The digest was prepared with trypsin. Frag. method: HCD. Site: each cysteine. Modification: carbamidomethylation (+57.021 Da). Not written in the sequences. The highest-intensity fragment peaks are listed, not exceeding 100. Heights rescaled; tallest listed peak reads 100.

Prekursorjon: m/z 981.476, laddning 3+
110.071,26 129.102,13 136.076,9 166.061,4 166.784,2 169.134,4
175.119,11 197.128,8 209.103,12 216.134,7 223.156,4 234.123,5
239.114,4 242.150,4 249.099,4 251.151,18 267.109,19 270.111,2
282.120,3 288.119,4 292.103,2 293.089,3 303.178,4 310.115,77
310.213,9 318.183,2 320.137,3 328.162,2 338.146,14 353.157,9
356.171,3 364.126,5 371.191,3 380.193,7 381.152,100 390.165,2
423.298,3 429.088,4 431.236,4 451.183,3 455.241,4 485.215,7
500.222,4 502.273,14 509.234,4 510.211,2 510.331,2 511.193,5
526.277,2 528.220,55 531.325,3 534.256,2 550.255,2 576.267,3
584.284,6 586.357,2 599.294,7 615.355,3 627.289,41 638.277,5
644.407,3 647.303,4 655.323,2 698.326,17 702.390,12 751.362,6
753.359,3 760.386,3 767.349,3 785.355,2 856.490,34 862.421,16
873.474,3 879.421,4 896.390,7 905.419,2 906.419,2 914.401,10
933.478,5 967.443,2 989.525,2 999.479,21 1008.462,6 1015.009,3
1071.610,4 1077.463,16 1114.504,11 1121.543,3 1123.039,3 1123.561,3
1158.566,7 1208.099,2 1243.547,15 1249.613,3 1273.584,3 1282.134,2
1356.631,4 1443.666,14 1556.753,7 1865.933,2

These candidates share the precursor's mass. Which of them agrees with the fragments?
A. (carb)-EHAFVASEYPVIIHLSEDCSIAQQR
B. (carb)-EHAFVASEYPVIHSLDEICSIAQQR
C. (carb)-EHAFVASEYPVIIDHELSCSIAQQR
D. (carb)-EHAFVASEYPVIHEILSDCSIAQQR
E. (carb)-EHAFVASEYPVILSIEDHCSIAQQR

Option E, (carb)-EHAFVASEYPVILSIEDHCSIAQQR.

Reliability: very high
Assigned peaks:
m/z 110.071: imm(H)
m/z 136.076: imm(Y)
m/z 169.134: internal-PV-CO
m/z 175.119: y1
m/z 197.128: internal-PV
m/z 209.103: internal-HA
m/z 270.111: internal-ASE-H2O
m/z 282.120: a2
m/z 288.119: internal-ASE
m/z 292.103: b2-H2O
m/z 303.178: y2
m/z 310.115: b2
m/z 310.213: internal-PVI
m/z 318.183: internal-AFV
m/z 328.162: internal-AQQ
m/z 353.157: a3
m/z 356.171: internal-HAF
m/z 381.152: b3
m/z 390.165: internal-EYP
m/z 423.298: internal-PVIL
m/z 431.236: y3
m/z 451.183: internal-ASEY
m/z 455.241: internal-HAFV
m/z 500.222: a4
m/z 502.273: y4
m/z 510.211: b4-H2O
m/z 510.331: internal-PVILS
m/z 528.220: b4
m/z 599.294: a5
m/z 615.355: y5
m/z 627.289: b5
m/z 698.326: b6
m/z 702.390: y6
m/z 767.349: b7-H2O
m/z 785.355: b7
m/z 862.421: y7
m/z 896.390: b8-H2O
m/z 914.401: b8
m/z 933.478: y16²⁺
m/z 999.479: y8
m/z 1015.009: y17²⁺
m/z 1077.463: b9
m/z 1114.504: y9
m/z 1158.566: y20²⁺
m/z 1208.099: y21²⁺
m/z 1243.547: y10
m/z 1273.584: b11
m/z 1356.631: y11
m/z 1443.666: y12
m/z 1556.753: y13